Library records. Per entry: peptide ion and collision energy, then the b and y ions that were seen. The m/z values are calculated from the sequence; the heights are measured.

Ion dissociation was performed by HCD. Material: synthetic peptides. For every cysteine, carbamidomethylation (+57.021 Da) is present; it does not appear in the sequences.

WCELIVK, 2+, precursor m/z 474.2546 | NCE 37
147.113 [100] "y1"
246.181 [94] "y2"
347.117 [20] "b2"
359.265 [40] "y3"
472.349 [29] "y4"
476.160 [27] "b3"
589.244 [9] "b4"
601.392 [28] "y5"
761.423 [56] "y6"

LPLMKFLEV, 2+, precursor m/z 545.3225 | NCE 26
118.086 [6] "y1"
211.144 [19] "b2"
486.783 [9] "b8^2+"
488.780 [100] "y8^2+"
635.376 [6] "y5"
730.432 [6] "b6"
766.417 [14] "y6"
843.516 [7] "b7"
879.501 [30] "y7"
972.559 [10] "b8"
976.554 [11] "y8"

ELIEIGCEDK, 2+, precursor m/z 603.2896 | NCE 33
147.113 [4] "y1"
243.134 [87] "b2"
262.140 [15] "y2"
304.621 [1] "y5^2+"
356.218 [10] "b3"
361.163 [1] "y6^2+"
391.182 [9] "y3"
482.226 [1] "y8^2+"
485.261 [6] "b4"
551.213 [11] "y4"
598.345 [1] "b5"
608.234 [100] "y5"
721.319 [70] "y6"
850.361 [66] "y7"
963.445 [40] "y8"
1076.529 [1] "y9"

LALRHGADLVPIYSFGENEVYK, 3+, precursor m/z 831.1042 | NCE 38
147.113 [8] "y1"
185.128 [6] "b2"
296.190 [1] "b5^2+"
310.176 [10] "y2"
324.701 [4] "b6^2+"
360.219 [5] "b7^2+"
409.245 [4] "y3"
417.733 [100] "b8^2+"
454.314 [7] "b4"
474.275 [19] "b9^2+"
523.809 [6] "b10^2+"
538.287 [3] "y4"
572.335 [2] "b11^2+"
591.373 [3] "b5"
652.330 [5] "y5"
719.431 [2] "b7"
781.373 [1] "y6"
834.458 [66] "b8"
838.394 [10] "y7"
947.542 [23] "b9"
985.463 [4] "y8"
1046.611 [17] "b10"
1072.495 [7] "y9"
1235.558 [8] "y10"
1348.642 [2] "y11"
1445.695 [3] "y12"

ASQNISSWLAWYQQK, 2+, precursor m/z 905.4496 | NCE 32
147.113 [8] "y1"
159.076 [6] "b2"
275.171 [18] "y2"
287.135 [11] "b3"
401.178 [45] "b4"
403.230 [22] "y3"
514.262 [29] "b5"
566.293 [79] "y4"
601.294 [2] "b6"
688.326 [2] "b7"
752.373 [62] "y5"
823.410 [71] "y6"
874.405 [5] "b8"
936.494 [39] "y7"
1058.526 [2] "b10"
1122.573 [26] "y8"
1209.605 [33] "y9"
1296.637 [100] "y10"
1409.721 [17] "y11"
1523.764 [16] "y12"

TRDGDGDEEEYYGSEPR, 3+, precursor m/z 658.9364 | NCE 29
175.119 [8] "y1"
272.172 [27] "y2"
354.669 [13] "y6^2+"
401.214 [6] "y3"
488.186 [7] "b9^2+"
488.246 [16] "y4"
545.268 [100] "y5"
552.707 [11] "b10^2+"
602.253 [10] "b6"
634.239 [8] "b11^2+"
708.331 [81] "y6"
717.280 [17] "b7"
846.322 [18] "b8"
871.394 [28] "y7"
975.365 [23] "b9"
1000.437 [12] "y8"
1104.408 [43] "b10"
1267.471 [19] "b11"

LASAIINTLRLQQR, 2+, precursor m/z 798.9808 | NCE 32
175.119 [90] "y1"
185.128 [49] "b2"
272.160 [49] "b3"
303.178 [18] "y2"
343.198 [100] "b4"
431.236 [18] "y3"
456.282 [59] "b5"
457.780 [9] "y7^2+"
544.320 [27] "y4"
569.366 [15] "b6"
571.344 [16] "y9^2+"
627.886 [10] "y10^2+"
663.404 [18] "y11^2+"
683.409 [29] "b7"
706.920 [29] "y12^2+"
742.439 [13] "y13^2+"
784.456 [13] "b8"
897.540 [36] "b9"
1028.596 [19] "y8"
1053.641 [25] "b10"
1141.680 [16] "y9"
1294.784 [19] "b12"
1412.833 [7] "y12"
1422.843 [49] "b13"

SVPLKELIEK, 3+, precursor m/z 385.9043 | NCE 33
147.113 [73] "y1"
187.108 [52] "b2"
276.155 [45] "y2"
380.234 [11] "y6^2+"
389.239 [31] "y3"
436.776 [15] "y7^2+"
485.303 [44] "y8^2+"
502.324 [30] "y4"
631.366 [56] "y5"
759.461 [100] "y6"
872.545 [49] "y7"

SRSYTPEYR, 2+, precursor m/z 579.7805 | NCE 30
175.119 [20] "y1"
244.140 [9] "b2"
331.172 [3] "b3"
338.182 [100] "y2"
346.672 [1] "b6^2+"
411.193 [1] "b7^2+"
467.225 [1] "y3"
494.236 [2] "b4"
536.265 [2] "y8^2+"
564.278 [18] "y4"
595.283 [14] "b5"
665.325 [10] "y5"
821.379 [82] "b7"
828.389 [9] "y6"
915.421 [28] "y7"
984.442 [9] "b8"

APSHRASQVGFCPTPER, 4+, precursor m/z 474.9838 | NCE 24
169.097 [6] "b2"
175.119 [13] "y1"
300.161 [18] "y5^2+"
304.162 [5] "y2"
331.174 [3] "b10^3+"
380.176 [6] "y6^2+"
401.214 [100] "y3"
418.212 [6] "b8^2+"
433.540 [3] "b12^3+"
467.746 [11] "b9^2+"
496.257 [65] "b10^2+"
499.574 [20] "b14^3+"
502.262 [10] "y4"
549.289 [3] "b5"
569.791 [86] "b11^2+"
599.315 [75] "y5"
649.807 [57] "b12^2+"
748.857 [4] "b14^2+"
835.417 [11] "b8"

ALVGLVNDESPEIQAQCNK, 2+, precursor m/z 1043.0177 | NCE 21
147.113 [7] "y1"
185.128 [12] "b2"
261.156 [16] "y2"
284.197 [8] "b3"
341.218 [27] "b4"
421.186 [54] "y3"
454.302 [76] "b5"
544.264 [1] "y9^2+"
549.245 [38] "y4"
553.371 [76] "b6"
620.282 [69] "y5"
667.414 [17] "b7"
748.341 [79] "y6"
766.836 [4] "y13^2+"
782.441 [23] "b8"
816.370 [7] "y14^2+"
861.425 [20] "y7"
872.912 [8] "y15^2+"
901.423 [44] "y16^2+"
911.483 [32] "b9"
950.957 [34] "y17^2+"
990.467 [3] "y8"
998.515 [53] "b10"
1007.499 [2] "y18^2+"
1087.520 [100] "y9"
1095.568 [1] "b11"
1174.552 [49] "y10"
1224.611 [10] "b12"
1303.595 [20] "y11"
1337.695 [22] "b13"
1418.622 [19] "y12"
1465.753 [15] "b14"
1532.665 [58] "y13"
1536.790 [9] "b15"
1631.733 [24] "y14"
1664.849 [9] "b16"
1744.817 [2] "y15"
1801.839 [4] "y16"
1824.880 [2] "b17"
1938.923 [1] "b18"

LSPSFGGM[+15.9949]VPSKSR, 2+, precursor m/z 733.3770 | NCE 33
175.119 [6] "y1"
201.123 [8] "b2"
262.151 [6] "y2"
385.208 [1] "b4"
390.246 [2] "y3"
439.232 [2] "y8^2+"
467.742 [6] "y9^2+"
477.278 [3] "y4"
532.277 [1] "b5"
541.277 [19] "y10^2+"
574.331 [49] "y5"
584.793 [10] "y11^2+"
633.319 [100] "y12^2+"
673.399 [10] "y6"
676.835 [16] "y13^2+"
793.355 [1] "b8"
820.435 [3] "y7"
877.456 [7] "y8"
892.423 [1] "b9"
934.477 [26] "y9"
1081.546 [10] "y10"
1168.578 [11] "y11"
1265.631 [7] "y12"